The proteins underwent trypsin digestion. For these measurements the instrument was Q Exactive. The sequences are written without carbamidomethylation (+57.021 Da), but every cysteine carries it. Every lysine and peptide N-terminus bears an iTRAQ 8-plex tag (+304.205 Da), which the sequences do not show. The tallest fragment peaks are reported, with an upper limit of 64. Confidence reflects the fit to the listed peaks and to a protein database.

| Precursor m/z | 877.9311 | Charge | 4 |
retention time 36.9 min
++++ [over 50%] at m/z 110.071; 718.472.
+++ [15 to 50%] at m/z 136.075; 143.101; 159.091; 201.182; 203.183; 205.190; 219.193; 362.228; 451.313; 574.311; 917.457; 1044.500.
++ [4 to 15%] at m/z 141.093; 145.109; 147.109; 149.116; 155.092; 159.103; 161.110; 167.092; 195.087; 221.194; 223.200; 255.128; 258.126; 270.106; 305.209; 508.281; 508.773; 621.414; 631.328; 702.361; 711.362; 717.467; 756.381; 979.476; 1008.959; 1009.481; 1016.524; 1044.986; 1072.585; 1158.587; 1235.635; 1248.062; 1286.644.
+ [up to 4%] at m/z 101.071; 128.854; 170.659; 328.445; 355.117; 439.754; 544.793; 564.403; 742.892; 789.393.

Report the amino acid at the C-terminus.
K, lysine.

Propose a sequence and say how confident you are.
GPN[Deamidated]GASAGVAAQHSQCFAAWYGHCPGLK
Confidence: very strong, 98%

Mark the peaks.
101.071 imm(Q) | 110.071 imm(H) | 136.075 imm(Y) | 159.091 imm(W) | 167.092 int GH-CO | 195.087 int GH | 270.106 int PN[Deamidated]G | 305.209 intact tag | 355.117 int GHC | 362.228 b1 | 439.754 y5 2+ | 451.313 y1 | 508.281 y6 2+ | 564.403 y2 | 574.311 b3 | 621.414 y3 | 631.328 b4 | 702.361 b5 | 711.362 y9 2+ | 718.472 y4 | 789.393 b6 | 917.457 b8 | 1008.959 b18 2+ | 1016.524 b9 | 1044.500 b19 2+ | 1072.585 y7 | 1158.587 b11 | 1235.635 y8 | 1286.644 b12

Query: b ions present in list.
b1, b3, b4, b5, b6, b8, b9, b11, b12, b18 and b19.

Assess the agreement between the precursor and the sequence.
The error is -2.1 ppm relative to the theoretical m/z of 877.9329.

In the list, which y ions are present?
y1, y2, y3, y4, y5, y6, y7, y8 and y9.

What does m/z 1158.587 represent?
The signal at m/z 1158.587 is annotated b11: the first 11 residues (GPNGASAGVAA), charge 1+.